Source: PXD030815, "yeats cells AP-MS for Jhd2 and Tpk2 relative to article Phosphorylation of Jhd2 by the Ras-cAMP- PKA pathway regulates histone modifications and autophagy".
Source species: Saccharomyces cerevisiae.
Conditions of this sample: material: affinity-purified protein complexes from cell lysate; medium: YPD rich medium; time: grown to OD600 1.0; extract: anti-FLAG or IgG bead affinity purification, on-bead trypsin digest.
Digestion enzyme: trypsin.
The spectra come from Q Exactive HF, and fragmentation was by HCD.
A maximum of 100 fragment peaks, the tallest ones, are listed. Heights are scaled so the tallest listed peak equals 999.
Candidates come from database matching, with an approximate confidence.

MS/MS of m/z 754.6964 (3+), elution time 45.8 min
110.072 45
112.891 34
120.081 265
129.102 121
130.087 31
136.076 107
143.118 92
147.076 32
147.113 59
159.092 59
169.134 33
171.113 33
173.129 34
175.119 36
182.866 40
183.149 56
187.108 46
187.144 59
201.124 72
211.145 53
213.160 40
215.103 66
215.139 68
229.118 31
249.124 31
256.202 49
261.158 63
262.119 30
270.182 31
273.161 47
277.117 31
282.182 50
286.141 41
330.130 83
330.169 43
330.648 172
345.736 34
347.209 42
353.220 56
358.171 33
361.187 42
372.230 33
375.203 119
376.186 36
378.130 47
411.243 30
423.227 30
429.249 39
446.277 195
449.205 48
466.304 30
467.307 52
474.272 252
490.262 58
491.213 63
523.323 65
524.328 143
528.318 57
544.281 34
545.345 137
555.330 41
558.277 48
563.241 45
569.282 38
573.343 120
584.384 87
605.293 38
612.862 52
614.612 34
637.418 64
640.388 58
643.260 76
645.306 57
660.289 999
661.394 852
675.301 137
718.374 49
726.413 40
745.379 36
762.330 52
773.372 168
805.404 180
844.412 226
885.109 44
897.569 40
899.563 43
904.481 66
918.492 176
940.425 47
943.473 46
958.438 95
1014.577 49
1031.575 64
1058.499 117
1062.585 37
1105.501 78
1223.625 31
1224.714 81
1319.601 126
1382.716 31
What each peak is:
ion	m/z
y1	175.119
y4	563.241
y5	660.289
y5^2	330.648
y6	773.372
y7	844.412
y8	943.473
y9	1058.499
b2	215.139
b3	330.169
b5	558.277
b6	645.306
b9	958.438
b10	1105.501
b12	1319.601
y5-NH3	643.260
b9-H2O	940.425
a2	187.144
internal-AIP	282.182
internal-DVA	286.141
internal-EFV	376.186
internal-EFVD	491.213
internal-PSEFVD	675.301
imm. F	120.081
Peptide call: LTDLDSPSEFVDVAIPC[+57.0215]NNR [confident, 99%]
Calculated mass: 2261.0634 Da | Mass error: +1.7 ppm | Bonds covered: 13 of 19